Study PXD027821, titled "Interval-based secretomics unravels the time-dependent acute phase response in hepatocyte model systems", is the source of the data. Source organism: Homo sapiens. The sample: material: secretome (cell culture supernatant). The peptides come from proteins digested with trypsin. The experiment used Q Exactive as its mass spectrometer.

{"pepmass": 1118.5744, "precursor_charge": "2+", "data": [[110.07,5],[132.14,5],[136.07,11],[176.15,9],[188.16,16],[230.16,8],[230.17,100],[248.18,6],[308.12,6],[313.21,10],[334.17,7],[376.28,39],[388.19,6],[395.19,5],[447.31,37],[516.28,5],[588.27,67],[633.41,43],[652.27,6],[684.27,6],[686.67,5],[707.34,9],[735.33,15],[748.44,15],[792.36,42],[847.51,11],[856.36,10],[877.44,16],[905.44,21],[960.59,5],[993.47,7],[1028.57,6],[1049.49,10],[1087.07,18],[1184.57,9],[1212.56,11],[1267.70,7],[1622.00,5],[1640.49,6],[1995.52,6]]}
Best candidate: [TMT6plex]-M[Oxidation]C[Carbamidomethyl]DFGISGYLVDSVAK[TMT6plex]
Probability: 99%
Modified residues: a TMT 6/10/11-plex tag on the N-terminus, oxidation on M1, carbamidomethylation on C2 and a TMT 6/10/11-plex tag on K16
Precursor mass error: +0.9 ppm
Share of listed intensity explained: 71%
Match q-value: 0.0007
Measured neutral mass: 2235.134 Da
Order not fixed by the main ion series: M1-D3, F4-G5, S7-Y9, S13-V14
Ion assignments:
ion	m/z
tag ion	230.17
b3-CH4SO	588.27
y4	633.41
b5-CH4SO	792.36
y1	376.28
y2	447.31
b6-CH4SO	905.44
b4-CH4SO	735.33
y5	748.44
y6	847.51
b9-CH4SO	1212.56
b8-CH4SO	1049.49
b5	856.36
y10	1267.70
b3	652.27
internal-SGY	308.12
y7	960.59